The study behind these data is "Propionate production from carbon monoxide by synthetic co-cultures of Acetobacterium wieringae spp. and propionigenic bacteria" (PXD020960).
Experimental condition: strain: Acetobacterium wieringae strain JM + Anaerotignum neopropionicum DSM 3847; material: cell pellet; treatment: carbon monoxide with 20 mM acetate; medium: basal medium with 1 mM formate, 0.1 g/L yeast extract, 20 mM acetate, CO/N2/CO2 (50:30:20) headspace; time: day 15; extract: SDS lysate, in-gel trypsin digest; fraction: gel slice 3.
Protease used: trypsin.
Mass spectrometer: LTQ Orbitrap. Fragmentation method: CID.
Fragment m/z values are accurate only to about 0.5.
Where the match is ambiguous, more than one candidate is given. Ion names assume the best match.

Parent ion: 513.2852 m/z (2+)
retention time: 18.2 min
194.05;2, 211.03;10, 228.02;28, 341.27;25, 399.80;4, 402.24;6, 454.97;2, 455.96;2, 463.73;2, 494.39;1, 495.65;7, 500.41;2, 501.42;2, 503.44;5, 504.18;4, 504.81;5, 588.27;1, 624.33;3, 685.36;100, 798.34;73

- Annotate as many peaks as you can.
    402.24 y4
  588.27 y6
  685.36 y7
  798.34 y8
  399.80 y8^2
  463.73 y9^2
  228.02 b2
  341.27 b3
  624.33 b6
  454.97 y9-18^2
  211.03 b2-17

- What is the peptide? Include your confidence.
  VQLPADSPAK
Match confidence: 99%

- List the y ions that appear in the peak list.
  y4, y6, y7, y8 and y9.

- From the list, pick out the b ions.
  b2, b3 and b6.